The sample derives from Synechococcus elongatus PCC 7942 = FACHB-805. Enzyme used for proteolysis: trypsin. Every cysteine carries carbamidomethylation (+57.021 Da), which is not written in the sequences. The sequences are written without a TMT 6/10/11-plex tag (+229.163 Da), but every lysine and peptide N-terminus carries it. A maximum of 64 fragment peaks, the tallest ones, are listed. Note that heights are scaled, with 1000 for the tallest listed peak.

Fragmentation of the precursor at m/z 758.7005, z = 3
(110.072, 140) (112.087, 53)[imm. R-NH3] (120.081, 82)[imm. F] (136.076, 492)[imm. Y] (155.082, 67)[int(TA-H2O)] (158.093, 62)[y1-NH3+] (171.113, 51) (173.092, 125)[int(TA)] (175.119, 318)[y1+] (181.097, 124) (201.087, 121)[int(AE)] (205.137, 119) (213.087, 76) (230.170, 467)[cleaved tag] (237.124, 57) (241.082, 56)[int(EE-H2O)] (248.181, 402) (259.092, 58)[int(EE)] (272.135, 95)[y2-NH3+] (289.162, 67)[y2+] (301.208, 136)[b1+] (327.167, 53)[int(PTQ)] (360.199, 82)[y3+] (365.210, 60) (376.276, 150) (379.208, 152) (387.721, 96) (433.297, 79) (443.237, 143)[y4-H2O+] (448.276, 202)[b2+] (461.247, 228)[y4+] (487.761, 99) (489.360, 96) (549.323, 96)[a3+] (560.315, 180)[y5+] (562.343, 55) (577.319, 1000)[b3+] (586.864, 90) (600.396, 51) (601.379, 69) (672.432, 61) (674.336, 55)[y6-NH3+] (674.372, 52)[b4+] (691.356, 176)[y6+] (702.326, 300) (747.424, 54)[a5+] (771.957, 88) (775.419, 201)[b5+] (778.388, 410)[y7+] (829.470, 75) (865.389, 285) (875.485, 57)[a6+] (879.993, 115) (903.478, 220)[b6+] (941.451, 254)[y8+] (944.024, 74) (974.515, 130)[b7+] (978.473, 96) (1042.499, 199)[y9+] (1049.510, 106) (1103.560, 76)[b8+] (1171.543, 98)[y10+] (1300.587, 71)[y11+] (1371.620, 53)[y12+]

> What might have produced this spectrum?
AFEPTQAEETYSMVTANR
Est. probability: 99%
Probable second peptide in the scan: NDNEYLAVQTDQIEGEREIVIK [z=4] - y1+ 376.276 | y2+ 489.360 | b4+ 702.326 | b5+ 865.389 | b6+ 978.473 | b7+ 1049.510